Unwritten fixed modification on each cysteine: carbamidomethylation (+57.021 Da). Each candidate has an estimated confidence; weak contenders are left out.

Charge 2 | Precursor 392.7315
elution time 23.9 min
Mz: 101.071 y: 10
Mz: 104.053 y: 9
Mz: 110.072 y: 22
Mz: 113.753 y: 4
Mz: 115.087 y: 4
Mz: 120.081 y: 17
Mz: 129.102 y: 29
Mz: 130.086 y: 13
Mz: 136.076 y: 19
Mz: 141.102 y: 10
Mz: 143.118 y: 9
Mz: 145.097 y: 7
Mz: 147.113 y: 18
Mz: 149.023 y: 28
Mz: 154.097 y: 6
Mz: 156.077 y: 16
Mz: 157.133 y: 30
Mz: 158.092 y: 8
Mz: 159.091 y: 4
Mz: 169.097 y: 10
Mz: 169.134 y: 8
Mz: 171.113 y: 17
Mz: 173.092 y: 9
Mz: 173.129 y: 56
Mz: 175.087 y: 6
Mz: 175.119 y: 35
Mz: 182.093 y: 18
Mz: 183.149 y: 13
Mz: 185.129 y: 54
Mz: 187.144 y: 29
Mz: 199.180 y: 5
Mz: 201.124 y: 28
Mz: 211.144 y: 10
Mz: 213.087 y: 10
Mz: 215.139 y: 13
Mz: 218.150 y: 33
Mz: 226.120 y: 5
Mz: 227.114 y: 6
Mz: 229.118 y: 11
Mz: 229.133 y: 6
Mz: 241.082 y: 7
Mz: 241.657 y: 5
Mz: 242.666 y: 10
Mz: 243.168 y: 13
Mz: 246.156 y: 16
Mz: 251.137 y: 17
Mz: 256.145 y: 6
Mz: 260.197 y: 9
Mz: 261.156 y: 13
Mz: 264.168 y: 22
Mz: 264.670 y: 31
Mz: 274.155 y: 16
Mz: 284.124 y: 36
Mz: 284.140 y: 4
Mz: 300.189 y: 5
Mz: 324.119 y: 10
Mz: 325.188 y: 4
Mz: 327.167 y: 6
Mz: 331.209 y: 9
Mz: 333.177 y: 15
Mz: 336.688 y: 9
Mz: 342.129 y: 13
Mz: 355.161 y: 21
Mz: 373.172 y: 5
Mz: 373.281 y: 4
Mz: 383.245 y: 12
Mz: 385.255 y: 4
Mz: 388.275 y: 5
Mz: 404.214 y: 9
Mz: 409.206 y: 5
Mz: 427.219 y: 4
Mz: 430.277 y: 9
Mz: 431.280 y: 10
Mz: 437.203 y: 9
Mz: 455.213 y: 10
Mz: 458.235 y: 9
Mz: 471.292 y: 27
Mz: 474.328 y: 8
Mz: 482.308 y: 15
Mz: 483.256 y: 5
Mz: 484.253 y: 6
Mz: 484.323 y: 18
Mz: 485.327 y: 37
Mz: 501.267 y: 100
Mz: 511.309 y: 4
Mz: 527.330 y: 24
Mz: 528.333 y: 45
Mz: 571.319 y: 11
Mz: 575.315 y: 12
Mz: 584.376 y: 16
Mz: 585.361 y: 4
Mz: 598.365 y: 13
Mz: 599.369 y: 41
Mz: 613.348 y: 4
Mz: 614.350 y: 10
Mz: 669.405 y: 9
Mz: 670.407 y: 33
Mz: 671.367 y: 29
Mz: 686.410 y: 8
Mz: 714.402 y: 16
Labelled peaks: 501.267 is y5, 218.150 is y2, 129.102 is y1-H2O, 671.367 is y7, 201.124 is y2-NH3, 147.113 is y1, 171.113 is b2, 251.137 is y5++, 333.177 is y3, 130.086 is y1-NH3, 614.350 is y6, 143.118 is a2, 404.214 is y4, 483.256 is y5-H2O
Best match: LGLPADAK (near certain, 99%)
Elemental formula: C35H61N9O11
Calculated mass: 783.4491 Da
Precursor error: -0.8 ppm
Bonds covered: 7 of 7
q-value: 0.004
Source protein: Fructose-bisphosphate aldolase (fba, P9WQA3)
Species: Mycobacterium tuberculosis
Neutral mass: 783.448 Da
Order not shown by the fragments: none

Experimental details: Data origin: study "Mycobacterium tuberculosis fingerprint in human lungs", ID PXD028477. Species listed for the study: Homo sapiens and Mycobacterium tuberculosis H37Rv. Sample details: material: exhaled breath condensate; extract: total protein, trypsin digest. The digestion used trypsin. Analysis was carried out on Q Exactive HF-X.